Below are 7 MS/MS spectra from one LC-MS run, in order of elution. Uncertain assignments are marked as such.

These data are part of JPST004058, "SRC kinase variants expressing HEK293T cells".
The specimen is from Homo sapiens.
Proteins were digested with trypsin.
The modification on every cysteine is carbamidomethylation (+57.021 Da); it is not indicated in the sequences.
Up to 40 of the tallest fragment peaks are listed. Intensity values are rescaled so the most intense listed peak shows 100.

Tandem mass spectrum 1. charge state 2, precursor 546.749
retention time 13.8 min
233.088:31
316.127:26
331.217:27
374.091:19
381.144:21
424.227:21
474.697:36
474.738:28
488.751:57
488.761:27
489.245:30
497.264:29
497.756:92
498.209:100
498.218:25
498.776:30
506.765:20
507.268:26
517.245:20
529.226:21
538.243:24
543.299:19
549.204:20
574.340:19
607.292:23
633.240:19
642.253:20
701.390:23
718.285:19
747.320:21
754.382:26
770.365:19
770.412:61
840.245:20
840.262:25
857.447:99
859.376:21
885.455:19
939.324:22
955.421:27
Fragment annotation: 701.390 (y6); 955.421 (y8); 633.240 (b5); 770.412 (y7-H3PO4); 857.447 (y8-H3PO4); 374.091 (b3-H2O); 497.756 (precursor-H3PO4 2+)
Peptide call: HSS[+79.9663]QIEGVR, 95%; else HS[+79.9663]SQIEGVR, 5%
The fragments leave the site open.
Molecular formula: C41H70N15O18P; Intensity explained: 28%; Bond coverage: 3 of 8

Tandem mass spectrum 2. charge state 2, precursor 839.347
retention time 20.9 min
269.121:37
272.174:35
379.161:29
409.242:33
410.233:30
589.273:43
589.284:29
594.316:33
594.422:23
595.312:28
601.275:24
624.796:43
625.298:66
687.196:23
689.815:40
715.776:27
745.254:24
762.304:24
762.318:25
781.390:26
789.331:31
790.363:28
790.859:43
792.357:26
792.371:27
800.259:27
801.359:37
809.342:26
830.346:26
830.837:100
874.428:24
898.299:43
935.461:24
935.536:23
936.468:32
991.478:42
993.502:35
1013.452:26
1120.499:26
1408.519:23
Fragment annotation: 272.174 (y2); 594.316 (y6); 991.478 (y10); 589.284 (y12 2+); 624.796 (y13 2+); 687.196 (b6); 898.299 (b9); 790.363 (precursor-H3PO4 2+); 830.346 (precursor-H2O 2+); 830.837 (precursor-NH3 2+); 625.298 (y13 2+ isotope); 790.859 (precursor-H3PO4 2+ isotope)
Peptide call: Y[+79.9663]GEAGEGPGWGGAHPR, 90%
Molecular formula: C70H97N22O25P; Intensity explained: 39%; Bond coverage: 6 of 15

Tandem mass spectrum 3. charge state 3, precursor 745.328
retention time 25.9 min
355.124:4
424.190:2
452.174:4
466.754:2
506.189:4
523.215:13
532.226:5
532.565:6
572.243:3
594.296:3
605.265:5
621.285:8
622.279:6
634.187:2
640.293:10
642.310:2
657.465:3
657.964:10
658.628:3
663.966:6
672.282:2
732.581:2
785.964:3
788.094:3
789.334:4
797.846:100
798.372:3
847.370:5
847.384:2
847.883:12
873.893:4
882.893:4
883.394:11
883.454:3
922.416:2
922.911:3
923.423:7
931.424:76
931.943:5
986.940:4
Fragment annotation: 797.846 (y14 2+); 847.384 (y15 2+); 882.893 (y16 2+); 931.424 (y17 2+); 621.285 (y17 3+); 640.293 (b6); 923.423 (b9); 789.334 (y14-NH3 2+); 873.893 (y16-H2O 2+); 922.416 (y17-H2O 2+); 922.911 (y17-NH3 2+); 986.940 (y18-NH3 2+); 355.124 (b3-H2O); 452.174 (b4-H2O); 523.215 (b5-H2O); 622.279 (b6-H2O)
Peptide call: EDQPAVPGETQGDSY[+79.9663]FTGKK, 85%; else something unlisted, 15%
Molecular formula: C93H141N24O38P; Intensity explained: 70%; Bond coverage: 5 of 19

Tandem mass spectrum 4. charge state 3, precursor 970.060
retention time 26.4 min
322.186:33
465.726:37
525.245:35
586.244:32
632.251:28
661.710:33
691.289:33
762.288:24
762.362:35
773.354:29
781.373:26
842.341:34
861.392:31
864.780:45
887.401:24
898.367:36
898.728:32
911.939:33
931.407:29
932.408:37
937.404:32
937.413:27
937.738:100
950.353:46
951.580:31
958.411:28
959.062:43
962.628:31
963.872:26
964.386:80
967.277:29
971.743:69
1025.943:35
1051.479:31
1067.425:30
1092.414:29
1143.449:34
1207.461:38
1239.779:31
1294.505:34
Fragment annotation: 322.186 (y2); 762.362 (y6); 465.726 (y8 2+); 1025.943 (y18 2+); 691.289 (b7); 586.244 (b6-H2O); 937.404 (precursor-H3PO4 3+); 964.386 (precursor-NH3 3+); 937.738 (precursor-H3PO4 3+ isotope)
Peptide call: VDSSTNSS[+79.9663]PSPQQSESLS[+79.9663]PAHTSDFR, 10%; else VDSSTNSS[+79.9663]PS[+79.9663]PQQSESLSPAHTSDFR, 10%; else VDSSTNSS[+79.9663]PSPQQSES[+79.9663]LSPAHTSDFR, 5%; else VDSSTNSS[+79.9663]PSPQQS[+79.9663]ESLSPAHTSDFR, 5%; else something unlisted, 70%
The fragments leave the site open.

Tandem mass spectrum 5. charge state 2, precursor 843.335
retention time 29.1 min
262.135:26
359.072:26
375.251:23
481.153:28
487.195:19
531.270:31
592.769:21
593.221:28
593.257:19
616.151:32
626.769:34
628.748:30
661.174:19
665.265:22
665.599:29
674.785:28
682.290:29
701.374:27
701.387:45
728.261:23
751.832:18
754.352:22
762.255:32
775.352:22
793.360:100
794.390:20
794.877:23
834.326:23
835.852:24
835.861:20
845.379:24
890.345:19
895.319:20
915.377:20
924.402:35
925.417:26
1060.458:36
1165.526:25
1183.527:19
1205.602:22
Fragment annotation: 262.135 (y2); 762.255 (y5); 665.265 (y10 2+); 593.257 (b4); 793.360 (b6); 924.402 (b7); 775.352 (b6-H2O); 834.326 (precursor-H2O 2+)
Peptide call: IY[+79.9663]HVTVMPCY[+79.9663]DK, 90%
Molecular formula: C69H106N16O25P2S2; Intensity explained: 26%; Bond coverage: 5 of 11

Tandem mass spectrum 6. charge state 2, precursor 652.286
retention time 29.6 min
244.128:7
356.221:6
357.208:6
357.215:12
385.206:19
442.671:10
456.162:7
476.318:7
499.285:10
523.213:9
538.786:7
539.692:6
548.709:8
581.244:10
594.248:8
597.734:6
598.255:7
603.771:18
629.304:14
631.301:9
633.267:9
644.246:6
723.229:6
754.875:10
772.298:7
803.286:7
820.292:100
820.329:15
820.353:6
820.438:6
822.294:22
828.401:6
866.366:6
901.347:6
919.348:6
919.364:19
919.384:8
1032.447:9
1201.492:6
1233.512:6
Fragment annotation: 723.229 (y5); 820.292 (y6); 919.364 (y7); 1032.447 (y8); 581.244 (y9 2+); 385.206 (b4); 901.347 (y7-H2O); 244.128 (a3); 357.215 (a4)
Peptide call: AAEIVPSDMY[+79.9663]K, 98%
Molecular formula: C54H87N12O21PS; Intensity explained: 42%; Bond coverage: 5 of 10

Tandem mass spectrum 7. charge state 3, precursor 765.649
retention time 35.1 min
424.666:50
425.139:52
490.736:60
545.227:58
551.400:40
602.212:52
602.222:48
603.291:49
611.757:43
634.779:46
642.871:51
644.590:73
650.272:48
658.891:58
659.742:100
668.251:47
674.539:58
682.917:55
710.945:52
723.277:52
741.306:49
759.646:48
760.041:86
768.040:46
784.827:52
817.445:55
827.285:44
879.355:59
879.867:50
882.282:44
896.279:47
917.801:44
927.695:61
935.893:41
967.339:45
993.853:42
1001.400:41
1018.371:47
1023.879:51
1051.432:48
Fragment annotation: 817.445 (y8); 603.291 (y11 2+); 879.355 (y15 2+); 935.893 (y16 2+); 425.139 (b4); 602.222 (b10 2+); 659.742 (b11 2+); 1018.371 (b18 2+); 784.827 (y13-NH3 2+); 759.646 (precursor-H2O 3+)
Peptide call: GHDDLGDHY[+79.9663]LDCGDLSNALK, 90%
Molecular formula: C92H140N27O38PS; Intensity explained: 26%; Bond coverage: 7 of 19